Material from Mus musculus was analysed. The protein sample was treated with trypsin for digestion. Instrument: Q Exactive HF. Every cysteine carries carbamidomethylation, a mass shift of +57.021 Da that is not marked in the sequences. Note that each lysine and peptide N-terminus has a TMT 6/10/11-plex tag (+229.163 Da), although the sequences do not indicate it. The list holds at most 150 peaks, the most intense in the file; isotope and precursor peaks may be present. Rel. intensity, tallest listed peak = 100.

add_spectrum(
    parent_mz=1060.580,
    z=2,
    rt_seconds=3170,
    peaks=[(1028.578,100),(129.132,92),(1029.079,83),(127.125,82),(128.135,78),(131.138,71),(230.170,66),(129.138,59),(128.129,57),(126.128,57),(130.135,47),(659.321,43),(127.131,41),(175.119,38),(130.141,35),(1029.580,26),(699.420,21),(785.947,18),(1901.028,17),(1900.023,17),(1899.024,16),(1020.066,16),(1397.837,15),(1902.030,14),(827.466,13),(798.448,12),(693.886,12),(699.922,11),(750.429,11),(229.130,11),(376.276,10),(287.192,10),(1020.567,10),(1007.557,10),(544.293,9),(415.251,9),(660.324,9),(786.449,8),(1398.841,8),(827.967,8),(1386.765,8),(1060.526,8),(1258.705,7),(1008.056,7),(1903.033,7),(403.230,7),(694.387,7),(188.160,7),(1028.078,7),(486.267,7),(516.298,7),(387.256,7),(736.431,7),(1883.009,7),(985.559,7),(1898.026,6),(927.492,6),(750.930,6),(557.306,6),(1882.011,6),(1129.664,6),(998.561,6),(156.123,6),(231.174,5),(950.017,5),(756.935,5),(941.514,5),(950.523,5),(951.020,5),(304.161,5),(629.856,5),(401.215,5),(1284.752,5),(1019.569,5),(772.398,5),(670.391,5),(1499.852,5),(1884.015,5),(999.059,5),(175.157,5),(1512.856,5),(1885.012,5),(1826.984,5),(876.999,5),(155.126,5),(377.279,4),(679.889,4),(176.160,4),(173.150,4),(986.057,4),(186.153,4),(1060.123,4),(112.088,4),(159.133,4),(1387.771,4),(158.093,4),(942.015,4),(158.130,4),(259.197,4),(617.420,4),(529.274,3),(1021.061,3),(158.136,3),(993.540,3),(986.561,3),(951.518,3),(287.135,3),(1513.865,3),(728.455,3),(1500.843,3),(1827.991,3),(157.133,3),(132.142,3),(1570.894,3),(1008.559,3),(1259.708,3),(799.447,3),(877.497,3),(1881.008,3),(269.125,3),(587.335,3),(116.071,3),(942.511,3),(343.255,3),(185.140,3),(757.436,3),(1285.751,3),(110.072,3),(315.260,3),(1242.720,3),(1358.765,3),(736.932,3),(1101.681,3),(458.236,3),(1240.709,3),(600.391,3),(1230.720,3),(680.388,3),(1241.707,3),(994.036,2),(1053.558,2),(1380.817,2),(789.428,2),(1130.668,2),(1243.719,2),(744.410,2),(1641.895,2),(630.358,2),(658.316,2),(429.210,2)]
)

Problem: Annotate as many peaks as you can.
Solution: 112.088 (imm. R-NH3); 126.128 (reporter ion); 127.125 (reporter ion); 127.131 (reporter ion); 128.129 (reporter ion); 128.135 (reporter ion); 129.132 (reporter ion); 129.138 (reporter ion); 130.135 (reporter ion); 130.141 (reporter ion); 131.138 (reporter ion); 132.142 (reporter ion isotope); 158.093 (y1-NH3); 175.119 (y1); 230.170 (cleaved tag); 231.174 (cleaved tag isotope); 259.197 (a1); 287.135 (y2-NH3); 287.192 (b1); 304.161 (y2); 387.256 (a2); 403.230 (y3); 415.251 (b2); 486.267 (y4-CH4SO); 516.298 (a3); 544.293 (b3); 557.306 (y5-CH4SO); 600.391 (internal LKE); 629.856 (b7++); 630.358 (b7++ isotope); 659.321 (b4); 660.324 (b4 isotope); 670.391 (y6-CH4SO); 693.886 (b8++); 694.387 (b8++ isotope); 728.455 (internal LKEQ); 744.410 (a5); 750.429 (b9++); 750.930 (b9++ isotope); 772.398 (b5); 785.947 (b10++); 786.449 (b10++ isotope); 798.448 (y7-CH4SO); 799.447 (y7-CH4SO isotope); 927.492 (y8-CH4SO); 1028.578 (p-CH4SO++); 1029.079 (p-CH4SO++ isotope); 1029.580 (p-CH4SO++ 2nd isotope); 1129.664 (b6); 1130.668 (b6 isotope); 1258.705 (b7); 1259.708 (b7 isotope); 1284.752 (y9-CH4SO); 1285.751 (y9-CH4SO isotope); 1358.765 (a8); 1386.765 (b8); 1387.771 (b8 isotope); 1397.837 (y10-CH4SO); 1398.841 (y10-CH4SO isotope); 1499.852 (b9); 1500.843 (b9 isotope); 1512.856 (y11-CH4SO); 1513.865 (y11-CH4SO isotope); 1570.894 (b10); 1641.895 (y12-CH4SO)

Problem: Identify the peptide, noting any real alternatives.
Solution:
- GQEDLKEQLAM(+15.99)VER 99%